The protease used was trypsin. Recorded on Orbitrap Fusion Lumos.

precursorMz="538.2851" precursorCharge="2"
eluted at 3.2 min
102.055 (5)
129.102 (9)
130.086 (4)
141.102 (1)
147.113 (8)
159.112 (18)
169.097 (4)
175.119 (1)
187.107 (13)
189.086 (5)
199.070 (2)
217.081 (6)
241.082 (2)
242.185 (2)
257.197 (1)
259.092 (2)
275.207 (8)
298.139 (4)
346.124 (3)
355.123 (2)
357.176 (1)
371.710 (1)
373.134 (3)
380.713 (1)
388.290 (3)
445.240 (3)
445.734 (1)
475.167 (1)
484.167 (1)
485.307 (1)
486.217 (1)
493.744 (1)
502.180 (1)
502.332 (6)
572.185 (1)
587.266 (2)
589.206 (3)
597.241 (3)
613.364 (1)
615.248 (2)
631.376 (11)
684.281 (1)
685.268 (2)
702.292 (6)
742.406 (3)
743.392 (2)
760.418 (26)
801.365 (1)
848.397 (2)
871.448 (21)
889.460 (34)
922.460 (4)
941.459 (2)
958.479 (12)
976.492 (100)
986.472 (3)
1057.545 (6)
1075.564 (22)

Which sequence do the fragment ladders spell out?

The precursor is at m/z 538.2851, its charge is 2+, and its neutral mass is 1074.556 Da.

y ladder (C-terminus first), start = water + proton (19.018):
y1 147.113: +128.095 = K
y2 275.207: +128.094 = K
y3 388.290: +113.083 = L/I
y4 502.332: +114.042 = N
y5 631.376: +129.044 = E
y6 760.418: +129.042 = E
y7 889.460: +129.042 = E
y8 976.492: +87.032 = S
Subtracting the last y ion from MH+: 99.07 = V

The b ladder begins at 1.007 (a proton) and is read from the N-terminus:
b2 187.107: +186.100 = tentatively S + V, order unknown
b? 801.365: +614.258 = a gap, not read here
What remains between the final b ion and the whole peptide (MH+, less water)? 256.19 = tentatively K + K

Matched to VSEEENLKK, 1074.556 Da calc. Telling L from I takes more than these masses.

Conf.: 0.99
Fragment matches: 102.06 Imm-E, 129.10 y1-H2O, 130.09 y1-NH3, 147.11 y1, 159.11 a2, 169.10 b2-H2O, 187.11 b2, 189.09 int. SE-CO, 199.07 int. SE-H2O, 217.08 int. SE, 241.08 int. EE-H2O, 242.19 int. LK, 257.20 y2-H2O, 259.09 int. EE, 275.21 y2, 298.14 b3-H2O, 346.12 int. SEE, 355.12 int. EEN-H2O, 357.18 int. ENL, 371.71 y6-H2O++, 373.13 int. EEN, 380.71 y6++, 388.29 y3, 475.17 int. SEEE, 485.31 y4-NH3, 486.22 int. EENL, 502.18 int. EEEN, 502.33 y4, 613.36 y5-H2O, 631.38 y5, 742.41 y6-H2O, 743.39 y6-NH3, 760.42 y6, 801.37 b7, 871.45 y7-H2O, 889.46 y7, 958.48 y8-H2O, 976.49 y8, 1075.56 precursor